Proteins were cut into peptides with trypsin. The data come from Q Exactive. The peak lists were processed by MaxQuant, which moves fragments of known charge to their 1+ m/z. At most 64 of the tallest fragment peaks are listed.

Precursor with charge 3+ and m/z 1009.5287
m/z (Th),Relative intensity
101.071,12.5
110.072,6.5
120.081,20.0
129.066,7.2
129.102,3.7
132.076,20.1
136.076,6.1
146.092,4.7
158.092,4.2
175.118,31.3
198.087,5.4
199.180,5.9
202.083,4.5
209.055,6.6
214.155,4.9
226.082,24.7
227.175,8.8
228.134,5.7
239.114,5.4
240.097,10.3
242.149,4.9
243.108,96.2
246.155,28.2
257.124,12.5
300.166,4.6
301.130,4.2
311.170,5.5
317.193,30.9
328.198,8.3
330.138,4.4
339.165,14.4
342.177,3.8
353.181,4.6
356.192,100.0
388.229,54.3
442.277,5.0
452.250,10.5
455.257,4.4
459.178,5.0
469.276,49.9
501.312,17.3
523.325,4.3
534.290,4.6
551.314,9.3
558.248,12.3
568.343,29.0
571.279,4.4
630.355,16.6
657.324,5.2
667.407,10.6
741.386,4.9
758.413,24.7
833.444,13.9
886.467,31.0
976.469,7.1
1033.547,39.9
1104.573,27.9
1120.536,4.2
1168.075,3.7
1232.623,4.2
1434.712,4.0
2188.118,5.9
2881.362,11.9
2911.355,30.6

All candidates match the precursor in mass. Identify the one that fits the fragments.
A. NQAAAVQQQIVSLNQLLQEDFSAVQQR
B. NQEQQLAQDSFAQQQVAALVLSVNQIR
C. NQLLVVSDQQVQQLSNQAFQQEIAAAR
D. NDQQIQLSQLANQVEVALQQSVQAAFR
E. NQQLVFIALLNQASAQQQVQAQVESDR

Option: C; peptide: NQLLVVSDQQVQQLSNQAFQQEIAAAR.

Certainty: confident, 99%
Fragment matches: {"101.071": "imm(Q)", "120.081": "imm(F)", "158.092": "y1-NH3", "175.118": "y1", "199.180": "int. LL-CO", "202.083": "int. SN", "214.155": "int. QL-CO", "226.082": "b2-NH3", "227.175": "int. LL", "228.134": "int. QV", "242.149": "int. QL", "243.108": "b2", "246.155": "y2", "257.124": "int. QQ", "300.166": "y3-NH3", "317.193": "y3", "328.198": "a3", "330.138": "int. SNQ", "339.165": "b3-NH3", "356.192": "b3", "388.229": "y4", "452.250": "b4-NH3", "469.276": "b4", "501.312": "y5", "551.314": "b5-NH3", "568.343": "b5", "630.355": "y6", "667.407": "b6", "741.386": "y7-NH3", "758.413": "y7", "886.467": "y8", "1033.547": "y9", "1104.573": "y10"}